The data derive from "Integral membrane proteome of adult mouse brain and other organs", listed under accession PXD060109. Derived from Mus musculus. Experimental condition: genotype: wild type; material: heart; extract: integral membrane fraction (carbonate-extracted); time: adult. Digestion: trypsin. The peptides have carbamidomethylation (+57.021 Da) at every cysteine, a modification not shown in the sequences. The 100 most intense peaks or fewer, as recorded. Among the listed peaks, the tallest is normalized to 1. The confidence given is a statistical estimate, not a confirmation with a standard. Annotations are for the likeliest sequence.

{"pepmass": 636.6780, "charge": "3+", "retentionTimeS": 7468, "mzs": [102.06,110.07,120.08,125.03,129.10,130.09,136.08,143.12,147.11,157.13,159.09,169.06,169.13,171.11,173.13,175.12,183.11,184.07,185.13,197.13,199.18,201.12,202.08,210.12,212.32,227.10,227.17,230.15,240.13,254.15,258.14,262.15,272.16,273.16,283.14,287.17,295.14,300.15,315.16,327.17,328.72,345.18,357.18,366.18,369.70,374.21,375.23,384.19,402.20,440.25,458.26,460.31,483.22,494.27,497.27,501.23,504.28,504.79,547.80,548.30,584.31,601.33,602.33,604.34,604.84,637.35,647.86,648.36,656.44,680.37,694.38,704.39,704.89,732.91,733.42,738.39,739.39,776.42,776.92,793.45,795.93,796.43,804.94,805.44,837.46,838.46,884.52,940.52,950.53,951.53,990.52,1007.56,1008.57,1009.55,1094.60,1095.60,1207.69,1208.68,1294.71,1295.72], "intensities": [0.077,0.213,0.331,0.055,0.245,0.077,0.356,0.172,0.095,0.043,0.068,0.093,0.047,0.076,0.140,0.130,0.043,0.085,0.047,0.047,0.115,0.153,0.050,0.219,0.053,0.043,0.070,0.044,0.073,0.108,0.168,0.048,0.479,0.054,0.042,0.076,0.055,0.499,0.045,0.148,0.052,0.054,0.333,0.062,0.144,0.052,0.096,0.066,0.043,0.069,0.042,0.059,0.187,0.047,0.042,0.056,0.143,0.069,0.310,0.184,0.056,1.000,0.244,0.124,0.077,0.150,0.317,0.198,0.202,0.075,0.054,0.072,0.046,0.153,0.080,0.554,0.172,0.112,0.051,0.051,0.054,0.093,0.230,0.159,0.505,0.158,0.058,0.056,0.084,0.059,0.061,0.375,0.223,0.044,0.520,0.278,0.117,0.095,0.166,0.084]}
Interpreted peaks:
mz,ion
102.06,a1+
110.07,Imm-H
143.12,internal-GI-CO
169.06,b2-H2O+
171.11,internal-GI
173.13,internal-LS-CO
175.12,y1+
183.11,internal-LS-H2O
184.07,internal-GSG-H2O
201.12,internal-LS
202.08,internal-GSG
227.10,internal-PE
240.13,internal-IGS-H2O
258.14,internal-IGS
262.15,y2+
272.16,a3+
273.16,a3+ 13C
300.15,b3+
315.16,internal-GIGS
345.18,internal-SGLS
357.18,b4+
369.70,y6++
375.23,y3+
483.22,b6-H2O+
501.23,b6+
504.28,y4+
547.80,y10++
548.30,y10++ 13C
584.31,y5-NH3+
601.33,y5+
602.33,y5+ 13C
604.34,y11++
604.84,y11++ 13C
647.86,y12++
648.36,y12++ 13C
704.39,y13++
732.91,y14++
733.42,y14++ 13C
738.39,y6+
739.39,y6+ 13C
776.42,y15++
776.92,y15++ 13C
795.93,y16-H2O++
796.43,y16-H2O++ 13C
804.94,y16++
805.44,y16++ 13C
837.46,y7+
838.46,y7+ 13C
950.53,y8+
951.53,y8+ 13C
990.52,y9-NH3+
1007.56,y9+
1008.57,y9+ 13C
1094.60,y10+
1095.60,y10+ 13C
1207.69,y11+
1294.71,y12+
1295.72,y12+ 13C
Putative peptide: [+27.9949]-TGIGSGLSLSGIVHPELSR
Conf.: probable, 85%
Alternatives: anything else - outside chance, 15%
PTMs: formylation on the N-terminus | Molecular formula: C82H138N24O28 | Precursor error: +0.5 ppm | Explained intensity: 74% | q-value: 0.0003 | Protein: Very long-chain specific acyl-CoA dehydrogenase, mitochondrial (Acadvl, P50544) | Protein's organism: Mus musculus